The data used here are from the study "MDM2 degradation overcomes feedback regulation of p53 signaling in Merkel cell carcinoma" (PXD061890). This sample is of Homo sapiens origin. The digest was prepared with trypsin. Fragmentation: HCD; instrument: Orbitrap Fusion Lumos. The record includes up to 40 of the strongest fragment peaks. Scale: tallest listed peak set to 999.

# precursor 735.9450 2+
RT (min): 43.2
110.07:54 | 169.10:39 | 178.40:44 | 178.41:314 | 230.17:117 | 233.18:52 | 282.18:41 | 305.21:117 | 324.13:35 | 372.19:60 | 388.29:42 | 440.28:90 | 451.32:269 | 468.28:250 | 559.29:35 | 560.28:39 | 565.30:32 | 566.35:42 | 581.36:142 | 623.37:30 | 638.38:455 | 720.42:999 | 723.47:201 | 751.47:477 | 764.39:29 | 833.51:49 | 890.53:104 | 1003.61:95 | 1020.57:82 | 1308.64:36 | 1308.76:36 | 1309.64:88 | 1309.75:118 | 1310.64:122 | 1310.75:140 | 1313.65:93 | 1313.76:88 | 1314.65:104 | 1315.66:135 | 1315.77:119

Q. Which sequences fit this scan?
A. (+304.21)-YLGIPGDK(+304.21) (high, 99%)

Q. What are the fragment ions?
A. 305.21 -> whole tag | 440.28 -> a1 | 451.32 -> y1 | 468.28 -> b1 | 566.35 -> y2 | 581.36 -> b2 | 623.37 -> y3 | 638.38 -> b3 | 720.42 -> y4 | 723.47 -> a4 | 751.47 -> b4 | 833.51 -> y5 | 890.53 -> y6 | 1003.61 -> y7 | 1020.57 -> b7

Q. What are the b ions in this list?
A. b1, b2, b3, b4 and b7.

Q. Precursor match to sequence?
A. Referenced to the computed m/z of 735.9442, the error is +1.0 ppm.